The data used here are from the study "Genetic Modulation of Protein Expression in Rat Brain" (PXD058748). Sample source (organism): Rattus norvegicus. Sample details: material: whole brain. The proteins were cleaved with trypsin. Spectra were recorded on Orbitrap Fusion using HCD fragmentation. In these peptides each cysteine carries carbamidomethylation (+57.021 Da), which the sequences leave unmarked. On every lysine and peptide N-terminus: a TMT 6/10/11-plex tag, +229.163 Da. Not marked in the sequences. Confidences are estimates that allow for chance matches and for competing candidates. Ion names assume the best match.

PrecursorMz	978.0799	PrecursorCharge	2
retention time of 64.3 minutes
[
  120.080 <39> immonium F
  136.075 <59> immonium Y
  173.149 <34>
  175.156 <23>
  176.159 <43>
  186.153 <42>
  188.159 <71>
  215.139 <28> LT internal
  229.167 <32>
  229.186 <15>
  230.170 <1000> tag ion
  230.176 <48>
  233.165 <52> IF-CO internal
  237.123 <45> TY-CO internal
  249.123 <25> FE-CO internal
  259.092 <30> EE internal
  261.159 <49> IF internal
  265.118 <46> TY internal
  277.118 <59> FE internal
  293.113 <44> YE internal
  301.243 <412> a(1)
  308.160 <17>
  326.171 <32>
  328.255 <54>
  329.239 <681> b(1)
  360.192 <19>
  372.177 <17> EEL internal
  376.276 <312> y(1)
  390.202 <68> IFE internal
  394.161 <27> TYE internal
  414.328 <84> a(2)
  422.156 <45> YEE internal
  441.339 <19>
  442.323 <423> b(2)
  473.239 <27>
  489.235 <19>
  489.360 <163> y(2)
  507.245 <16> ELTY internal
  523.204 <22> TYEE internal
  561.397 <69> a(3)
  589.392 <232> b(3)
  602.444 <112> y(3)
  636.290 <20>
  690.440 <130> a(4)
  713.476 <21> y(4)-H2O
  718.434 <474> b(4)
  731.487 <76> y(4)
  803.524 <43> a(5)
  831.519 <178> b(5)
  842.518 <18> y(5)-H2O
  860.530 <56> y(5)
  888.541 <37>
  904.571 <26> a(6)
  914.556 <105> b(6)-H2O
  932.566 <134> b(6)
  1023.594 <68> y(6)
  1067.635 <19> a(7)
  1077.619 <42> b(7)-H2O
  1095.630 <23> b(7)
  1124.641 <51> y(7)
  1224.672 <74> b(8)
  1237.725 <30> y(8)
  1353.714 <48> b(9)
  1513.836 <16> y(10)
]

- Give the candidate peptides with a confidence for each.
  VIFELTYEELLK, probability 99%